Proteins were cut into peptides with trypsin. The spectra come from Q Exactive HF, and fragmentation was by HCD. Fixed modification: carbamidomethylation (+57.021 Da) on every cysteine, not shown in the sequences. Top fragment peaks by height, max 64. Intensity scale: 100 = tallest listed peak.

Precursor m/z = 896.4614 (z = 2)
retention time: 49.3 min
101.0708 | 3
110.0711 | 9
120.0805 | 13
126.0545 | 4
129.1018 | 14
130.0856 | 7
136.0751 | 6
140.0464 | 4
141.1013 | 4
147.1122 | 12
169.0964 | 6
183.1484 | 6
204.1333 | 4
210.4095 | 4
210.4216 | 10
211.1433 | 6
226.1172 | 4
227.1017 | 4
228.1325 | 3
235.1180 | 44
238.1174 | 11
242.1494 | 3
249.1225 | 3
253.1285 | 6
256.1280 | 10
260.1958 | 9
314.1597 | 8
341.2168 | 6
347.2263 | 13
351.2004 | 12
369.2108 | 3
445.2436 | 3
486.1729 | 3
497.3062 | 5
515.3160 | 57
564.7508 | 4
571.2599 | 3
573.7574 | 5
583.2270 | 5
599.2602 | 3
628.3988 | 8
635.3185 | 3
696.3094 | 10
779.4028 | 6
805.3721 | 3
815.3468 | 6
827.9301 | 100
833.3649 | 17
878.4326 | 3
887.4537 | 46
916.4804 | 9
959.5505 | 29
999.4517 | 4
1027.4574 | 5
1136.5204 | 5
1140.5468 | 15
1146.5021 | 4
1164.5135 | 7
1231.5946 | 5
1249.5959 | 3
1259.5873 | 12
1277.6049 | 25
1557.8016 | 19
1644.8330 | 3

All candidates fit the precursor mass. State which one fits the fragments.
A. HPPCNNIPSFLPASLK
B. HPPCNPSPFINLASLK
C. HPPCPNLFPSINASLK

A. Matched b and y ions by option: 13 for A, 7 for B and 7 for C.

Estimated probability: 0.99
Labelled peaks: 110.0711 [imm H], 120.0805 [imm F], 129.1018 [y1-H2O], 130.0856 [y1-NH3], 141.1013 [internal-PA-CO], 147.1122 [y1], 169.0964 [internal-PA], 183.1484 [internal-IP-CO], 211.1433 [internal-IP], 228.1325 [internal-NI], 235.1180 [b2], 238.1174 [internal-PAS-H2O], 256.1280 [internal-PAS], 260.1958 [y2], 314.1597 [b3-H2O], 347.2263 [y3], 369.2108 [internal-LPAS], 445.2436 [internal-IPSF], 486.1729 [internal-PCNN], 497.3062 [y5-H2O], 515.3160 [y5], 573.7574 [b10-H2O^2+], 583.2270 [internal-PPCNN], 599.2602 [internal-PCNNI], 628.3988 [y6], 696.3094 [internal-PPCNNI], 779.4028 [y14^2+], 805.3721 [a7], 827.9301 [y15^2+], 833.3649 [b7], 887.4537 [precursor-H2O^2+], 959.5505 [y9], 1136.5204 [a10], 1146.5021 [b10-H2O], 1164.5135 [b10], 1259.5873 [b11-H2O], 1277.6049 [b11], 1557.8016 [y14]